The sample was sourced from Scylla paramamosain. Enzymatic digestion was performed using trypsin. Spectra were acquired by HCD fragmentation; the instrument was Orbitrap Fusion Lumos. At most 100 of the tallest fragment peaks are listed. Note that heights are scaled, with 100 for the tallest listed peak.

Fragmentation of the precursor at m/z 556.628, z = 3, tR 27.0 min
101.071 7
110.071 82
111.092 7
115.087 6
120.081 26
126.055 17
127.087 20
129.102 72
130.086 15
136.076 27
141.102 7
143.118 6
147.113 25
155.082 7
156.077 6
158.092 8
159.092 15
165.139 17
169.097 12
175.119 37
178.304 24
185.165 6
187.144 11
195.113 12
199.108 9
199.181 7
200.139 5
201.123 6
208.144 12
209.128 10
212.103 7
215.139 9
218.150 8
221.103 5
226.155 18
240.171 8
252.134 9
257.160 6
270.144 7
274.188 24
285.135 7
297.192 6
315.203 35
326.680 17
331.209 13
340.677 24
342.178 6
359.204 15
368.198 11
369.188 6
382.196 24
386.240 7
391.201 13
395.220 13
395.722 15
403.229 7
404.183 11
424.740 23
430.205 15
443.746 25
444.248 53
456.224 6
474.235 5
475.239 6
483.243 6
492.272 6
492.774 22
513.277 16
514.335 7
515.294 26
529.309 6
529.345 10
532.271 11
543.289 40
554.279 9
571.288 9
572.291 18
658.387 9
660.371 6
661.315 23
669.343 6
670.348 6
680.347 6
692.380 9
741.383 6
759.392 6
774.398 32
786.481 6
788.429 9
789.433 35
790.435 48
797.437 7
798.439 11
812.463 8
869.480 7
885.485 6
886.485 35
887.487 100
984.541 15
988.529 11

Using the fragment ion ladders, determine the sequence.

The precursor at m/z 556.628 with charge 3+ has a neutral mass of 1666.862 Da.

y ladder (C-terminus first), start = water + proton (19.018):
y1 175.119: +156.101 = R
y2 274.188: +99.069 = V
y3 403.229: +129.041 = E
y4 532.271: +129.042 = E
y5 661.315: +129.044 = E
y6 774.398: +113.083 = L/I
y7 887.487: +113.089 = L/I
y8 988.529: +101.042 = T
Last y -> MH+ (whole peptide): 679.34 = unidentified residues

Beginning at a proton (1.007), read the b ions from the N-terminus:
b(n) 430.205: +429.198 = unidentified residues
b(n) 543.289: +113.084 = L/I
b(n) 680.347: +137.058 = H

Sequence with mass gaps: [gap 429.198]LHTLLEEEVR. Leu and Ile weigh the same, so both are written L.

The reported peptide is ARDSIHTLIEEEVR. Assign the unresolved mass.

ARDS weighs 429.197, for the gap of 429.198.
Peptide mass: 1666.864 Da (calculated).

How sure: confident
Assigned peaks:
y1: 175.119
y2: 274.188
y3: 403.229
y4: 532.271
y5: 661.315
y6: 774.398
y7: 887.487
y7 2+: 444.248
y8: 988.529
b4: 430.205
b5: 543.289
b6: 680.347
b6 2+: 340.677
b7 2+: 391.201
y1-NH3: 158.092
y2-NH3: 257.160
y7-H2O: 869.480
b7-H2O 2+: 382.196
a5: 515.294
imm H: 110.071